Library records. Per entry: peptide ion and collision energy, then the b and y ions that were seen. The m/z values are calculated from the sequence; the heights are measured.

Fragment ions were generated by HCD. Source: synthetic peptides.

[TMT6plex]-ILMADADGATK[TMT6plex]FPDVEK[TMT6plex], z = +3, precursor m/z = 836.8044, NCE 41
343.254/999(b1) 376.276/500(y1) 408.737/10(y5^2+) 456.338/669(b2)
505.318/250(y2) 587.379/410(b3) 604.387/460(y3) 658.416/120(b4)
660.900/30(y7^2+) 711.424/40(y8^2+) 719.414/80(y4) 746.942/10(y9^2+)
773.443/440(b5) 775.453/130(y10^2+) 816.466/529(y5) 832.967/50(y11^2+)
844.480/60(b6) 846.973/30(b12^2+) 868.485/40(y12^2+) 925.999/10(y13^2+)
953.013/40(b14^2+) 959.507/200(b7) 961.517/40(y14^2+) 963.535/150(y6)
1016.528/80(b8) 1027.037/10(y15^2+) 1083.579/10(y16^2+) 1087.566/60(b9)
1188.613/30(b10) 1320.793/10(y7)

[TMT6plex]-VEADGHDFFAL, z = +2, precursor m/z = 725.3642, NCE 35
329.239/10(b1) 419.716/110(b6^2+) 458.281/20(b2) 477.230/999(b7^2+)
550.764/180(b8^2+) 624.298/30(b9^2+) 644.345/70(b4) 659.817/10(b10^2+)
701.367/100(b5) 838.426/10(b6) 953.453/20(b7)

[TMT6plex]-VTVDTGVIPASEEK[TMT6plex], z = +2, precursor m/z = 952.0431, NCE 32
329.239/319(b1) 376.276/213(y1) 430.286/213(b2) 505.318/149(y2)
529.355/149(b3) 634.361/64(y3) 644.382/468(b4) 721.393/106(y4)
745.429/106(b5) 792.430/42(y5) 802.451/191(b6) 889.483/999(y6)
901.519/425(b7) 1002.567/213(y7) 1014.603/446(b8) 1101.635/42(y8)
1158.657/106(y9) 1182.693/21(b10) 1259.704/191(y10) 1374.731/106(y11)
1473.800/42(y12) 1527.810/21(b13) 1574.848/106(y13)

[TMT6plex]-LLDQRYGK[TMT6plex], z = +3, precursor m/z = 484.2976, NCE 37
298.684/10(y3^2+) 343.254/110(b1) 376.276/80(y1) 376.734/20(y4^2+)
428.266/30(b5^2+) 433.297/180(y2) 440.764/999(y5^2+) 456.338/90(b2)
554.819/20(y7^2+) 571.365/549(b3) 596.361/160(y3) 699.424/20(b4)

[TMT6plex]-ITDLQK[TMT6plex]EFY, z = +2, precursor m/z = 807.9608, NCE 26
343.254/420(b1) 444.302/100(b2) 559.329/999(b3) 579.368/220(b6^2+)
643.890/829(b7^2+) 672.413/140(b4) 717.424/949(b8^2+) 800.472/300(b5)
815.450/210(y4) 943.509/160(y5) 1056.593/999(y6) 1171.620/150(y7)
1272.667/689(y8)